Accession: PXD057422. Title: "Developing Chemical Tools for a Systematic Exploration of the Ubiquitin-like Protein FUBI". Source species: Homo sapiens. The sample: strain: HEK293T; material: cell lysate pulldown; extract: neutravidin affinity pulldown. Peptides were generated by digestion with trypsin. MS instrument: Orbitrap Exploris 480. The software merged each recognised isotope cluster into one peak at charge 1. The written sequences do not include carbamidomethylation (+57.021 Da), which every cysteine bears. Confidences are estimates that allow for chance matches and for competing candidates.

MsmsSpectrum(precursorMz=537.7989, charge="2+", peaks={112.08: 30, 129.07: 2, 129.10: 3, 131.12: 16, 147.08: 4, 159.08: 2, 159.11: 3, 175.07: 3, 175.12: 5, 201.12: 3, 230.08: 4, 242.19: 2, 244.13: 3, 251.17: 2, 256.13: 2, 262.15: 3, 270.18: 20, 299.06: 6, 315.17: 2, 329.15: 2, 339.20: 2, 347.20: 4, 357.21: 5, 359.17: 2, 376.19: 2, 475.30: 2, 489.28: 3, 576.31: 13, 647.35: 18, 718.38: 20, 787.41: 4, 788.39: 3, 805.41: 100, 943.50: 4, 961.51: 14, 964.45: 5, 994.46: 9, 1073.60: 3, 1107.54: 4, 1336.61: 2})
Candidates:
  LK[Formyl]SAASLNSR	90%
Elemental formula: C44H79N15O16 | Monoisotopic mass: 1073.5829 Da | Protein's organism: Bos taurus | Observed mass: 1073.583 Da | Order not shown by the fragments: none
Peak annotations: 159.08 = int(SA); 175.12 = y1; 201.12 = int(SL); 242.19 = a2; 244.13 = int(K[Formyl]S); 262.15 = y2; 270.18 = b2; 315.17 = int(K[Formyl]SA); 339.20 = b3-H2O; 357.21 = b3; 359.17 = y3-NH3; 376.19 = y3; 489.28 = y4; 576.31 = y5; 647.35 = y6; 718.38 = y7; 787.41 = y8-H2O; 788.39 = y8-NH3; 805.41 = y8; 943.50 = y9-H2O; 961.51 = y9